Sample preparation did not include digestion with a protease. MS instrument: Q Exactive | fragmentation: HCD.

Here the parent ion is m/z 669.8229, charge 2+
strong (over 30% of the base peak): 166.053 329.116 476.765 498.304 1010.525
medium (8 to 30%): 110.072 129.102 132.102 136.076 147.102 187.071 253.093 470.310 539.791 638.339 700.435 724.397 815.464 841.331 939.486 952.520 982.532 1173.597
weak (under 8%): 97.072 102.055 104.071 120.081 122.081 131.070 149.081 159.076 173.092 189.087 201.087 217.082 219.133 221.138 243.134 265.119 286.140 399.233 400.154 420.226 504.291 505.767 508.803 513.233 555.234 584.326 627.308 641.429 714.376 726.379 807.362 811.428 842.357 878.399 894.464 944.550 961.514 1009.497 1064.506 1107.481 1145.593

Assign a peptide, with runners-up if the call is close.
RELVPESQAYM[Oxidation] [0.99]

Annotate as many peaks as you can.
498.304 is b4; 166.053 is y1; 1010.525 is b9; 329.116 is y2; 841.331 is y7; 136.076 is imm Y; 1173.597 is b10; 939.486 is b8; 470.310 is a4; 982.532 is a9; 724.397 is b6; 1145.593 is a10; 505.767 is b9²⁺; 399.233 is b3; 265.119 is y2-CH4SO; 102.055 is imm E; 513.233 is internal-PESQA; 400.154 is y3; 811.428 is b7

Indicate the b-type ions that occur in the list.
b3, b4, b6, b7, b8, b9 and b10.